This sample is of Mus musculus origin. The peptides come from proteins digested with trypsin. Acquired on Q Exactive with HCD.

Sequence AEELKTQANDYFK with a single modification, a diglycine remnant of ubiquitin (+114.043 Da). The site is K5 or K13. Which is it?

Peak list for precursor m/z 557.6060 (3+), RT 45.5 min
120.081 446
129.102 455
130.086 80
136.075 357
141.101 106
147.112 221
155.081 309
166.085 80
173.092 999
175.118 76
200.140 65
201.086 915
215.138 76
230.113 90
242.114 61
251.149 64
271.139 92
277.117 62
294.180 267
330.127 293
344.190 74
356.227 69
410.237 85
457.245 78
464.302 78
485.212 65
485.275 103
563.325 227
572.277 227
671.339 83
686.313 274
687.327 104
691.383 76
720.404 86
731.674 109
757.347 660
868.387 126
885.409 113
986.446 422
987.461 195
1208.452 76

Site = K5; peptide = AEELK[+114.0429]TQANDYFK. Localization to K5 is in line with y2 at 294.180, y6 at 757.347 and y8 at 986.446; localization to K13 is not.

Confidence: 99%
Peak identities: 147.112 (y1) | 294.180 (y2) | 457.245 (y3) | 572.277 (y4) | 686.313 (y5) | 757.347 (y6) | 885.409 (y7) | 986.446 (y8) | 671.339 (y10 2+) | 201.086 (b2) | 330.127 (b3) | 129.102 (y1-H2O) | 130.086 (y1-NH3) | 868.387 (y7-NH3) | 485.212 (y8-NH3 2+) | 173.092 (a2) | 230.113 (int TQ) | 344.190 (int K[+114.0429]T) | 356.227 (int LK[+114.0429]) | 120.081 (immonium F) | 136.075 (immonium Y)